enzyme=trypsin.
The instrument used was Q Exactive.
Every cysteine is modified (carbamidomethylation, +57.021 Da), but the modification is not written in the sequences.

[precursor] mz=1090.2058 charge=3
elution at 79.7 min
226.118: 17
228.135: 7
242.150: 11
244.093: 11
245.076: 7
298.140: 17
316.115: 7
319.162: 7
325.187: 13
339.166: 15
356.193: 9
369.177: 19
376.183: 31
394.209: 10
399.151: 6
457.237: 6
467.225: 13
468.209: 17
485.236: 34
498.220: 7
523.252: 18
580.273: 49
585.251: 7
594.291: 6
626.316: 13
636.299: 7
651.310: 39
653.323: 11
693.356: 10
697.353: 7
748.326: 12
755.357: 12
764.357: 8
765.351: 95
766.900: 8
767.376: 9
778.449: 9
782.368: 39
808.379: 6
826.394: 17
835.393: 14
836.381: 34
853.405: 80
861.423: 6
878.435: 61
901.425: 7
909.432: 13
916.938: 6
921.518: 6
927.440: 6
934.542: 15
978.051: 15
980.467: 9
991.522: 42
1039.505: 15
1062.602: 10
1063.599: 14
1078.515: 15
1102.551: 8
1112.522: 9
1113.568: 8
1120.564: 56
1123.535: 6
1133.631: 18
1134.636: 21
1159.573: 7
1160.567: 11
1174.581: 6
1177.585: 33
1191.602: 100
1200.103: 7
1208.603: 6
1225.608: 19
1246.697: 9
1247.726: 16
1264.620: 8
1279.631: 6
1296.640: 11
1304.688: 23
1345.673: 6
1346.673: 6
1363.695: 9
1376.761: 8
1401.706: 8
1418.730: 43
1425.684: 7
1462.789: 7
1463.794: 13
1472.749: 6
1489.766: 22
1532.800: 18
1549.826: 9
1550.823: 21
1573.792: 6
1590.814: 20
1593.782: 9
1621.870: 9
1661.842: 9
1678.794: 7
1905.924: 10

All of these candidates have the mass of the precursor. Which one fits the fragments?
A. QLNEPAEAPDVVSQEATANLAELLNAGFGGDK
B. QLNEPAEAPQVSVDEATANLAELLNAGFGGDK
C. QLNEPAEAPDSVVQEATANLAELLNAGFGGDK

The answer is B.

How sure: very strong, 99%
Fragment ions:
226.118 → internal PQ
228.135 → internal LN
242.150 → b2
244.093 → internal NE
245.076 → internal DE
298.140 → internal EPA
316.115 → internal DEA
319.162 → y3
325.187 → internal PQV
339.166 → b3-NH3
356.193 → b3
369.177 → internal PAEA
376.183 → y4
457.237 → a4
467.225 → b4-H2O
468.209 → b4-NH3
485.236 → b4
523.252 → y5
580.273 → y6
594.291 → internal PAEAPQ
626.316 → internal PQVSVD
636.299 → b6-NH3
651.310 → y7
653.323 → b6
748.326 → y8-NH3
764.357 → b7-H2O
765.351 → y8
782.368 → b7
835.393 → b8-H2O
836.381 → b8-NH3
853.405 → b8
878.435 → y9
991.522 → y10
1078.515 → b10
1102.551 → y11-H2O
1120.564 → y11
1159.573 → b11-H2O
1160.567 → b11-NH3
1174.581 → y12-NH3
1177.585 → b11
1191.602 → y12
1208.603 → y24²⁺
1264.620 → b12
1304.688 → y13
1345.673 → b13-H2O
1346.673 → b13-H2O 13C
1363.695 → b13
1401.706 → y14-NH3
1418.730 → y14
1472.749 → y15-NH3
1489.766 → y15
1573.792 → y16-NH3
1590.814 → y16
1661.842 → y17
1678.794 → b16
1905.924 → y19